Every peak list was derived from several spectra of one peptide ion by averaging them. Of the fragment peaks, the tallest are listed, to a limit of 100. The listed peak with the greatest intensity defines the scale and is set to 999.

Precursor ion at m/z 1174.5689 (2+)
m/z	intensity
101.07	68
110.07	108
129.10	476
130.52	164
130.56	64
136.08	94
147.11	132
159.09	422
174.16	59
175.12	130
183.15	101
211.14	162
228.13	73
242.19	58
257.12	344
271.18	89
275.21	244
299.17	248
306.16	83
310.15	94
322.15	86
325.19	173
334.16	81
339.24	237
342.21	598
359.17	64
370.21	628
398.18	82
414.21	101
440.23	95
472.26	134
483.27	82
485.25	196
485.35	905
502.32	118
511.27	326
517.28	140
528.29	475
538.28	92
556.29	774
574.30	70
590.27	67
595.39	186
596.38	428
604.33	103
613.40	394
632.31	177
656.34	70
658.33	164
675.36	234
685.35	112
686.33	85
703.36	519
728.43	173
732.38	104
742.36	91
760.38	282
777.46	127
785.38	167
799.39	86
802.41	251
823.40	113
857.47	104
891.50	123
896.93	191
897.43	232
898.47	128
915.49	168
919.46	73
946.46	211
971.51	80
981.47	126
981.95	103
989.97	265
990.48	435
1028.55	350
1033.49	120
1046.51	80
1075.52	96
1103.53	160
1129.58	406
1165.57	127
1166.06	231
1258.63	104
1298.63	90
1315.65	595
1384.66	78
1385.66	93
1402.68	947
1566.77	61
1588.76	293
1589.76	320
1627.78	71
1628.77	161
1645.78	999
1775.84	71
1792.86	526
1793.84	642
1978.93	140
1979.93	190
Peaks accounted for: 147.11 = y1, 275.21 = y2, 485.35 = y4, 613.40 = y5, 728.43 = y6, 857.47 = y7, 971.51 = y8, 1129.58 = y10, 1258.63 = y11, 1315.65 = y12, 658.33 = y12^2, 1402.68 = y13, 1588.76 = y14, 1645.78 = y15, 823.40 = y15^2, 1792.86 = y16, 896.93 = y16^2, 1978.93 = y17, 989.97 = y17^2, 1046.51 = y18^2, 1103.53 = y20^2, 257.12 = b4, 370.21 = b5, 556.29 = b6, 703.36 = b7, 760.38 = b8, 946.46 = b9, 1033.49 = b10, 129.10 = y1-H2O, 596.38 = y5-NH3, 1298.63 = y12-NH3, 1384.66 = y13-H2O, 1385.66 = y13-NH3, 1627.78 = y15-H2O, 1628.77 = y15-NH3, 1775.84 = y16-NH3, 538.28 = b6-H2O, 685.35 = b7-H2O, 742.36 = b8-H2O, 342.21 = a5, 528.29 = a6, 675.36 = a7, 732.38 = a8, 1165.57 = prec-H2O^2, 1166.06 = prec-NH3^2, 183.15 = PL-CO internal, 211.14 = PL internal, 228.13 = GGL internal, 242.19 = LK internal, 299.17 = AGGL internal, 306.16 = WF-CO internal, 334.16 = WF internal, 339.24 = PLK internal, 414.21 = GGLW internal, 101.07 = immonium Q, 159.09 = immonium W, 897.43 = y16^2 iso1, 990.48 = y17^2 iso1, 1589.76 = y14 iso1, 1793.84 = y16 iso1, 1979.93 = y17 iso1
Shortlist:
1) AAGGLWFGWSGETGNEDQPLKK (prob. 99%)
Theoretical neutral mass: 2347.1233 Da
Share of listed intensity explained: 77%
Bonds covered: 17 of 21

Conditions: Organism of origin: Escherichia coli. Precursors were fragmented using HCD.